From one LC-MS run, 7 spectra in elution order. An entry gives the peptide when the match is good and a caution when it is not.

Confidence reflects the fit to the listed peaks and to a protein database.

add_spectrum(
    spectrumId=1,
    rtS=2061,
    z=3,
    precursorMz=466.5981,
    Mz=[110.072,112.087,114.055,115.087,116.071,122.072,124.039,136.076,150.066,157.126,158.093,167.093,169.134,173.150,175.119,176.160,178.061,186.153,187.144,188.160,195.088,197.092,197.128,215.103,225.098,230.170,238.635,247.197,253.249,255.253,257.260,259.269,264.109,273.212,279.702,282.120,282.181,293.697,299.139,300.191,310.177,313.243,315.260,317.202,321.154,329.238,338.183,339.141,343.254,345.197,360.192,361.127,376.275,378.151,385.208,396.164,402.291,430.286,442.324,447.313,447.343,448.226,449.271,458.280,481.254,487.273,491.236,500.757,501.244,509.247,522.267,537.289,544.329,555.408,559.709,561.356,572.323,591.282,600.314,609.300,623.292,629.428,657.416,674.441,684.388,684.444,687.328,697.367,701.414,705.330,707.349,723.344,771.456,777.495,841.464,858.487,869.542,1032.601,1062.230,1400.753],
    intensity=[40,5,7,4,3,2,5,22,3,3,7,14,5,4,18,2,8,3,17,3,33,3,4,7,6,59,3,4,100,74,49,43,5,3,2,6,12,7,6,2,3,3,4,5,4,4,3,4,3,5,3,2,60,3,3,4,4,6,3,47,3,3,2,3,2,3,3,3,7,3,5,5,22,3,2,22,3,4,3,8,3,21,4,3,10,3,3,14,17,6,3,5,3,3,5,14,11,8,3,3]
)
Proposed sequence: [TMT6plex]-SLRDPVYYR
Conf.: 90%
Bonds covered: 8 of 8
Precursor neutral mass: 1396.772 Da
Peaks accounted for: [(112.087, "immonium R-NH3"), (136.076, "immonium Y"), (158.093, "y1-NH3"), (175.119, "y1"), (230.170, "intact tag"), (293.697, "b3++"), (317.202, "b1"), (321.154, "y2-NH3"), (338.183, "y2"), (402.291, "a2"), (430.286, "b2"), (449.271, "b6++"), (501.244, "y3"), (600.314, "y4"), (684.388, "b4-NH3"), (697.367, "y5"), (701.414, "b4")]

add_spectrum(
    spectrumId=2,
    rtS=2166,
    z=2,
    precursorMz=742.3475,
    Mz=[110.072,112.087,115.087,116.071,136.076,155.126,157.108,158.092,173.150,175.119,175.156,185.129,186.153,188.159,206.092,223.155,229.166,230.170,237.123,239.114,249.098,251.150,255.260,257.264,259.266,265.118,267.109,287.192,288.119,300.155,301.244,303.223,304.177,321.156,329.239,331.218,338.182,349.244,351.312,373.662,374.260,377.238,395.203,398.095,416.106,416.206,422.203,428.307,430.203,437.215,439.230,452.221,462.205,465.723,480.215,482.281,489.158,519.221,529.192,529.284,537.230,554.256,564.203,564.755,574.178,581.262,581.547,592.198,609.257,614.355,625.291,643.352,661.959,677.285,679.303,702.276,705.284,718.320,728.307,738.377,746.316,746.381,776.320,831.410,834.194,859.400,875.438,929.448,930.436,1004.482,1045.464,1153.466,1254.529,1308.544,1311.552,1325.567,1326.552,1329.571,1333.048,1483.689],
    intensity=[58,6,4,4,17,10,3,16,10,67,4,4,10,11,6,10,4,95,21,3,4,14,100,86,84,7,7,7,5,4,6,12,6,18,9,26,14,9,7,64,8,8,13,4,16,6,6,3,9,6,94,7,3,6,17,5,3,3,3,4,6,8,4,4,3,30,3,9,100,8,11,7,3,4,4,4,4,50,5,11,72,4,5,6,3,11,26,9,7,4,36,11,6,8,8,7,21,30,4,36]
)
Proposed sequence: [+229.1629]-TC[+45.9877]EHLADTYR
Conf.: 90%
Precursor neutral mass: 1482.680 Da
Peaks accounted for: [(110.072, "immonium H"), (112.087, "immonium R-NH3"), (136.076, "immonium Y"), (157.108, "y1-H2O"), (158.092, "y1-NH3"), (175.119, "y1"), (185.129, "internal-LA"), (223.155, "internal-HL-CO"), (230.170, "intact tag"), (237.123, "internal-TY-CO"), (239.114, "internal-EH-CO"), (249.098, "internal-EH-H2O"), (251.150, "internal-HL"), (265.118, "internal-TY"), (267.109, "internal-EH"), (288.119, "internal-ADT"), (300.155, "internal-LAD"), (303.223, "a1"), (321.156, "y2-NH3"), (331.218, "b1"), (338.182, "y2"), (398.095, "internal-C[+45.9877]EH-H2O"), (416.106, "internal-C[+45.9877]EH"), (422.203, "y3-NH3"), (430.203, "b5++"), (437.215, "internal-HLAD"), (439.230, "y3"), (452.221, "a2"), (462.205, "b2-H2O"), (465.723, "b6++"), (480.215, "b2"), (529.192, "internal-C[+45.9877]EHL"), (537.230, "y4-NH3"), (554.256, "y4"), (564.755, "b8-H2O++"), (581.262, "a3"), (609.257, "b3"), (625.291, "y5"), (718.320, "a4"), (728.307, "b4-H2O"), (738.377, "y6"), (746.316, "b4"), (831.410, "a5"), (859.400, "b5"), (875.438, "y7"), (930.436, "b6"), (1004.482, "y8"), (1045.464, "b7"), (1153.466, "y9"), (1483.689, "parent")]

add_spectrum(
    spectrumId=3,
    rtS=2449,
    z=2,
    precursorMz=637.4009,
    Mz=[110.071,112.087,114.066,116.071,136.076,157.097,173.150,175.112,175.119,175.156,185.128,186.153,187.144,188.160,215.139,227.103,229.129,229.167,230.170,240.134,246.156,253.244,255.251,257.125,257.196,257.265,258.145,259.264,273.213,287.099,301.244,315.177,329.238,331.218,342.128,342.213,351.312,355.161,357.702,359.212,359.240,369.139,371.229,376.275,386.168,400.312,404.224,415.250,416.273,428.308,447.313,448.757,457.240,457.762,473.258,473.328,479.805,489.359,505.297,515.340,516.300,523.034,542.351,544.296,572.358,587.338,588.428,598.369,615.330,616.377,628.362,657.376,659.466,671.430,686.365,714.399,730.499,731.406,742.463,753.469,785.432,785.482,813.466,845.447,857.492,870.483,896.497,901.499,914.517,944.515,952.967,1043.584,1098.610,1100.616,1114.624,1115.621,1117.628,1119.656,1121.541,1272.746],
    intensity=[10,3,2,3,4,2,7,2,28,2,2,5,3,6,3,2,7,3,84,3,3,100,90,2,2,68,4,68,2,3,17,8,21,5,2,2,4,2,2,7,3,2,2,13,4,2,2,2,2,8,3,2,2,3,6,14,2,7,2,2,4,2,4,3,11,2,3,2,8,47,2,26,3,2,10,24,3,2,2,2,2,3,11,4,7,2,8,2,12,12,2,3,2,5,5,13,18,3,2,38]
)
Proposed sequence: [TMT6plex]-ENAAAVLK[TMT6plex]
Conf.: 90%
Bonds covered: 7 of 7
Precursor neutral mass: 1272.787 Da
Peaks accounted for: [(230.170, "intact tag"), (331.218, "a1"), (359.212, "b1"), (376.275, "y1"), (473.258, "b2"), (489.359, "y2"), (516.300, "a3"), (544.296, "b3"), (587.338, "a4"), (588.428, "y3"), (615.330, "b4"), (659.466, "y4"), (686.365, "b5"), (730.499, "y5"), (785.432, "b6")]

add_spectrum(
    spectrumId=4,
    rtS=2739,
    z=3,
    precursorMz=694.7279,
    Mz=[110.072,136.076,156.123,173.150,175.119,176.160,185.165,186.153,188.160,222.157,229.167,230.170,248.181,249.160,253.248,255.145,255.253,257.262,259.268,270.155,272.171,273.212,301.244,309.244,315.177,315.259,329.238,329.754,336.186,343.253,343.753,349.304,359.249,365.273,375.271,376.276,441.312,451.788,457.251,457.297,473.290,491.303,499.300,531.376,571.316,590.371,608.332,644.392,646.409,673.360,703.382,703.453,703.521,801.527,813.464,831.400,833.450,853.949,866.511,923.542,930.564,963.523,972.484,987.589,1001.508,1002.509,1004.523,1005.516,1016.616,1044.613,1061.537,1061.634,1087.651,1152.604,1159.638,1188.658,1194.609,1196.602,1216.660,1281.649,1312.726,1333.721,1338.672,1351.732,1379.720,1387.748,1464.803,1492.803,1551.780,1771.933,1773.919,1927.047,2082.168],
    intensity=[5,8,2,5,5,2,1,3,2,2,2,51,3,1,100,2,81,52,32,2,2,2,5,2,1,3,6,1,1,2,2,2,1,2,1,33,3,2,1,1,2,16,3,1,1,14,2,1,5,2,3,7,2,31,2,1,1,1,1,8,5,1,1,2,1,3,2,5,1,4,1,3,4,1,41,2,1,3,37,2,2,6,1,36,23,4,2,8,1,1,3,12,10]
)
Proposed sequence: [TMT6plex]-VK[TMT6plex]DEGGDGYLVDK[TMT6plex]
Conf.: 99%
Bonds covered: 12 of 12
Precursor neutral mass: 2081.162 Da
Peaks accounted for: [(136.076, "immonium Y"), (230.170, "intact tag"), (301.244, "a1"), (329.238, "b1"), (343.753, "b2++"), (359.249, "y1-NH3"), (376.276, "y1"), (473.290, "y2-H2O"), (491.303, "y2"), (571.316, "b7-H2O++"), (590.371, "y3"), (703.453, "y4"), (801.527, "b3"), (853.949, "b12++"), (866.511, "y5"), (923.542, "y6"), (930.564, "b4"), (987.589, "b5"), (1016.616, "a6"), (1044.613, "b6"), (1152.604, "y9"), (1159.638, "b7"), (1188.658, "a8"), (1216.660, "b8"), (1281.649, "y10"), (1351.732, "a9"), (1379.720, "b9"), (1464.803, "a10"), (1492.803, "b10"), (2082.168, "parent")]

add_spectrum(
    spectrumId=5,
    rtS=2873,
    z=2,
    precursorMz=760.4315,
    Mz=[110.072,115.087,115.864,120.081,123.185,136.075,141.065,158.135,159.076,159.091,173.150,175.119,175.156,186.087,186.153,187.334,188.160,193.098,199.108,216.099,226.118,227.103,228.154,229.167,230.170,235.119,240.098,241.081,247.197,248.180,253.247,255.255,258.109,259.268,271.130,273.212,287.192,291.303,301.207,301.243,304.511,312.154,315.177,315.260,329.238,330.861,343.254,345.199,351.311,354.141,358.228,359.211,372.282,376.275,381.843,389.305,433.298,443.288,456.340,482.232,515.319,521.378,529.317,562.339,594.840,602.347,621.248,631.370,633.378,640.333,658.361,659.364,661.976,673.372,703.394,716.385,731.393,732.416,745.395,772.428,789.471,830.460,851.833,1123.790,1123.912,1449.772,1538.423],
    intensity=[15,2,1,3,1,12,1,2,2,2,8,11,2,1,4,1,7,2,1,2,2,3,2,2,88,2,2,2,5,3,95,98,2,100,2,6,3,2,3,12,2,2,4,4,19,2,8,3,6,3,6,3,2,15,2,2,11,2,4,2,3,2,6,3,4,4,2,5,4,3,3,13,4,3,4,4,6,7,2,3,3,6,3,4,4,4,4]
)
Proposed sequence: [TMT6plex]-VWSEVQEGK[TMT6plex]
Conf.: 90%
Bonds covered: 8 of 8
Precursor neutral mass: 1518.848 Da
Peaks accounted for: [(159.091, "immonium W"), (230.170, "intact tag"), (301.243, "a1"), (329.238, "b1"), (376.275, "y1"), (433.298, "y2"), (515.319, "b2"), (562.339, "y3"), (602.347, "b3"), (673.372, "y4-NH3"), (703.394, "a4"), (731.393, "b4"), (789.471, "y5"), (830.460, "b5")]

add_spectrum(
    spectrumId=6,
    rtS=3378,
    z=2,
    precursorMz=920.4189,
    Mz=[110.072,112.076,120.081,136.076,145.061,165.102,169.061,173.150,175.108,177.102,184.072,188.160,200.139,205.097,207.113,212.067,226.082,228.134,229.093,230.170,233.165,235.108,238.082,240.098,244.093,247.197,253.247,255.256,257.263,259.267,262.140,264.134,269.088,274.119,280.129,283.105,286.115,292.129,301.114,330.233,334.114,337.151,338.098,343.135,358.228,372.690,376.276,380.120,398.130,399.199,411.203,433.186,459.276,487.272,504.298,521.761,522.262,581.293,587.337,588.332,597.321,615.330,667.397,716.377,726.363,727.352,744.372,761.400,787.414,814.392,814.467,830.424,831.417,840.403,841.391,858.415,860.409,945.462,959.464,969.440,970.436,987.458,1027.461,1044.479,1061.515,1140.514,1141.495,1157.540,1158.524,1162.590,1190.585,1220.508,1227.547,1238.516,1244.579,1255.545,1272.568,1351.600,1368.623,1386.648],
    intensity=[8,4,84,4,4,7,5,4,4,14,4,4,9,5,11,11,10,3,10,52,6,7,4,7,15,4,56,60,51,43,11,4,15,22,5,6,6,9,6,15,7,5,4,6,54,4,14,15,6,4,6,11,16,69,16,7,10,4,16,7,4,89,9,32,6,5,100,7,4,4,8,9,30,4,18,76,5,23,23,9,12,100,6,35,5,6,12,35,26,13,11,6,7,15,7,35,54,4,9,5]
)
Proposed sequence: [+229.1629]-GAVLC[+45.9877]C[+45.9877]NC[+45.9877]EGFK[+229.1629]
Conf.: 80%
Precursor neutral mass: 1838.823 Da
Peaks accounted for: [(120.081, "immonium F"), (230.170, "intact tag"), (330.233, "a2"), (358.228, "b2"), (376.276, "y1"), (840.403, "y5-H2O"), (841.391, "y5-NH3"), (858.415, "y5")]

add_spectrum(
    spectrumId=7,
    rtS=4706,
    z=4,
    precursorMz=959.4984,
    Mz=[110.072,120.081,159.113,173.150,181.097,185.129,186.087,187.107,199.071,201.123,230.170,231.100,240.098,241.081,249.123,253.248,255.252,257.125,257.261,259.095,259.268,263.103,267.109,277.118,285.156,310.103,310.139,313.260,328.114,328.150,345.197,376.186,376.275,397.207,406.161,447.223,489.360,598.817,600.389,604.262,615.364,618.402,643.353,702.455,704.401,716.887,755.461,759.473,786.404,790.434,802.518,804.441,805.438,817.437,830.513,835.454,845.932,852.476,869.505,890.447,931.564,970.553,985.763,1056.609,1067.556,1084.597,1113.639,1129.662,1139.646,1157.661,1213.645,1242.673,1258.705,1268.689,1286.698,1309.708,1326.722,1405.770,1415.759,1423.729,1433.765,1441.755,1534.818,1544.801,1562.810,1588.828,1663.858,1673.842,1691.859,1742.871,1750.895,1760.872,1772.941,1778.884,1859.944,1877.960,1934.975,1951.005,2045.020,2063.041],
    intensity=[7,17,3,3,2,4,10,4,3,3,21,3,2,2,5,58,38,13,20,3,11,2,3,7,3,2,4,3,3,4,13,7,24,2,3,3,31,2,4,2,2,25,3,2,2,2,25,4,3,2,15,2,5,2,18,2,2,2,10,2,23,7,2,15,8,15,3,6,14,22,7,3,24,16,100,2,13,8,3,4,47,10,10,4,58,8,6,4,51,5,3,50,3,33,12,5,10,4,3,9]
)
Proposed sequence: [TMT6plex]-DK[TMT6plex]GAEPTEFEESVGQALFDLENTNHELK[TMT6plex]
Conf.: 98%
Bonds covered: 25 of 27
Precursor neutral mass: 3833.964 Da
Peaks accounted for: [(110.072, "immonium H"), (120.081, "immonium F"), (159.113, "internal-SV-CO"), (185.129, "internal-AL"), (186.087, "internal-GQ"), (187.107, "internal-SV"), (230.170, "intact tag"), (241.081, "internal-EE-H2O"), (249.123, "internal-EF-CO"), (257.125, "internal-GQA"), (259.095, "internal-EE"), (263.103, "internal-FD"), (267.109, "internal-HE"), (277.118, "internal-EF"), (285.156, "internal-VGQ"), (310.139, "internal-EPT-H2O"), (328.150, "internal-EPT"), (345.197, "b1"), (376.186, "internal-LFD"), (376.275, "y1"), (406.161, "internal-EFE"), (447.223, "internal-ALFD"), (489.360, "y2"), (600.389, "y3-H2O"), (604.262, "internal-PTEFE"), (615.364, "internal-K[TMT6plex]GAE"), (618.402, "y3"), (702.455, "b2"), (755.461, "y4"), (759.473, "b3"), (786.404, "y11-NH3++"), (802.518, "a4"), (830.513, "b4"), (852.476, "y5-NH3"), (869.505, "y5"), (970.553, "y6"), (1056.609, "b6"), (1084.597, "y7"), (1129.662, "a7"), (1139.646, "b7-H2O"), (1157.661, "b7"), (1213.645, "y8"), (1258.705, "a8"), (1268.689, "b8-H2O"), (1286.698, "b8"), (1326.722, "y9"), (1405.770, "a9"), (1415.759, "b9-H2O"), (1423.729, "y10-H2O"), (1433.765, "b9"), (1441.755, "y10"), (1534.818, "a10"), (1544.801, "b10-H2O"), (1562.810, "b10"), (1588.828, "y11"), (1663.858, "a11"), (1691.859, "b11"), (1750.895, "a12"), (1760.872, "b12-H2O"), (1772.941, "y13"), (1778.884, "b12"), (1859.944, "b13-H2O"), (1877.960, "b13"), (1934.975, "b14"), (2045.020, "b15-H2O"), (2063.041, "b15")]

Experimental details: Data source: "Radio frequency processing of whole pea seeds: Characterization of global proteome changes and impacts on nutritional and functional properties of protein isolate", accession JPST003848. Sample origin: Lathyrus oleraceus subsp. oleraceus. The sample: material: seed protein isolate. Enzyme: trypsin. Instrument of acquisition: Q Exactive.